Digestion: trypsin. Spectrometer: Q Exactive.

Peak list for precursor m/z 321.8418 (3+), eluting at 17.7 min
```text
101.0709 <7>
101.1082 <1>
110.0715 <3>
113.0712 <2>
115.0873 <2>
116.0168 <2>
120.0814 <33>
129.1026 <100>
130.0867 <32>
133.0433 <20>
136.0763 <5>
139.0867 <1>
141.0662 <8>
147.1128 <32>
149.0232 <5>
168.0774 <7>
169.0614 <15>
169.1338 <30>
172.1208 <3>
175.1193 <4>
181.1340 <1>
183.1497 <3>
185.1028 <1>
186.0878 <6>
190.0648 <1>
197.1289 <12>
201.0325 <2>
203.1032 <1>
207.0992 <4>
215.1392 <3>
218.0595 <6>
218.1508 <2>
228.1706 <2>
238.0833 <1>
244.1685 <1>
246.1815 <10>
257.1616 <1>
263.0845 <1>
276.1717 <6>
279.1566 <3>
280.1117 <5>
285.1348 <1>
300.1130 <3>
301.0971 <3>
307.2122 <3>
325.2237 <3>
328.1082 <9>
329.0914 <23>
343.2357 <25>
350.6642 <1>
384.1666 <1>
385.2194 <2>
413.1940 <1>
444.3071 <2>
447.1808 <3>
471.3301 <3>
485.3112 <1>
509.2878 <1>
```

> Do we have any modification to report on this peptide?
Yes, report carbamidomethylation on C3.

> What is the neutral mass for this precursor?
From (m/z − 1.00728) × 3 we get 962.504 Da.

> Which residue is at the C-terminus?
K, that is, lysine.

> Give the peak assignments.
101.0709	a1
101.1082	imm K
120.0814	imm F
129.1026	y1-H2O
130.0867	y1-NH3
133.0433	imm C(cam)
147.1128	y1
168.0774	b2-H2O
169.0614	b2-NH3
169.1338	int(PV-CO)
172.1208	y3^2
186.0878	b2
190.0648	int(GC[Carbamidomethyl]-CO)
197.1289	int(PV)
218.0595	int(GC[Carbamidomethyl])
228.1706	y2-H2O
246.1815	y2
276.1717	int(FK)
279.1566	y7^3
325.2237	y3-H2O
328.1082	b3-H2O
329.0914	b3-NH3
343.2357	y3
350.6642	b6-H2O^2
471.3301	y4

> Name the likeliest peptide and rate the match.
QGC[Carbamidomethyl]FKPVK (almost certain, 99%)